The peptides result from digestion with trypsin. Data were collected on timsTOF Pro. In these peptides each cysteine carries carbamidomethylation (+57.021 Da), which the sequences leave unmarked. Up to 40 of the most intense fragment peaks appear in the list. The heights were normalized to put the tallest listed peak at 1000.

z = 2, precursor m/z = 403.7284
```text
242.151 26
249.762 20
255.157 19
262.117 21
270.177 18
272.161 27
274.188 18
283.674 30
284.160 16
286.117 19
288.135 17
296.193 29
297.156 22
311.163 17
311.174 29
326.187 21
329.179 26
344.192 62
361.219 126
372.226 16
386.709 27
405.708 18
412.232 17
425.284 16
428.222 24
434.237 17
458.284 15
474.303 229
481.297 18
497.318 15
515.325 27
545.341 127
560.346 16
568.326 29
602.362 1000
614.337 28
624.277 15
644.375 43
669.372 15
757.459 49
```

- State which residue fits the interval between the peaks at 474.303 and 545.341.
  The separation is 71.038, consistent with alanine (A) at residue mass 71.037.

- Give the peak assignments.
  GAL internal (242.15); b3+ (262.12); ALS internal (272.16); y2+ (274.19); y3-NH3+ (344.19); y3+ (361.22); y4+ (474.30); y5+ (545.34); y6+ (602.36)

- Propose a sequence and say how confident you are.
  - GFGALSVR | 0.99

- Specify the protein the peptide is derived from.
  Integration host factor subunit beta (ihfB, B8H6A5), residues 47 to 54.

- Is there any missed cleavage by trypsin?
  Zero.

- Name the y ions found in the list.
  y2, y3, y4, y5 and y6.

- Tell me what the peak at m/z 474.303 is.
  m/z 474.303 is identified as y4+, representing the last 4 residues (LSVR), charge 1+.